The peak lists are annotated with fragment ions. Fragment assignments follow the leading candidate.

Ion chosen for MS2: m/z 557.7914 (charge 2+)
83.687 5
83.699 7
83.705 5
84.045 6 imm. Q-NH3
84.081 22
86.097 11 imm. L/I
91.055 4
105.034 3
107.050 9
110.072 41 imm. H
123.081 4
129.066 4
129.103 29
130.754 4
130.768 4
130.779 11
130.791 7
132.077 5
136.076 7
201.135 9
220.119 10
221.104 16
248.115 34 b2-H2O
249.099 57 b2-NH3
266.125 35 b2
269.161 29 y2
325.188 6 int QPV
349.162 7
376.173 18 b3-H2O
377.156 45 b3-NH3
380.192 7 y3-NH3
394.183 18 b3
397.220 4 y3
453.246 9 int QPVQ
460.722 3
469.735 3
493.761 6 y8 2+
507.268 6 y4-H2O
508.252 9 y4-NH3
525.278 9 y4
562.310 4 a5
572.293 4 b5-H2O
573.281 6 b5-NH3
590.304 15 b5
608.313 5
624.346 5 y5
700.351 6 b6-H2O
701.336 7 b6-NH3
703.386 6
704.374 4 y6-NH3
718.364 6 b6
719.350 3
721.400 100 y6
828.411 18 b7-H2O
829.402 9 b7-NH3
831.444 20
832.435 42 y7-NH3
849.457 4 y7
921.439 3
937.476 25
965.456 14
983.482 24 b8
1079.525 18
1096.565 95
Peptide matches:
* QHQPVQQHI - very high, 99%
Modifications: none
Monoisotopic mass: 1113.5679 Da
Intensity explained: 62%
Cleavages seen: 8 of 8
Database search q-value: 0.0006
Precursor neutral mass: 1113.568 Da
Stretches of unproven order: none

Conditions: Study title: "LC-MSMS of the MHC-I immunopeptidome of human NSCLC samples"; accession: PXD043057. Material from Homo sapiens was analysed. Proteogenomic study of the MHC class I immunopeptidome of primary non-small cell lung cancer tumors, using sample-specific RNA-seq databases to identify MHC I-associated peptides and classify them as mutated or unmutated tumor antigens. All runs are tumor samples from individual patients, some injected twice, with no treatment or control groups. Sample conditions: material: lung tumor tissue; clinical group: non-small cell lung carcinoma; extract: MHC class I immunoprecipitation (W6/32), eluted peptides. No protease was added before measurement. Measured on orbitrap.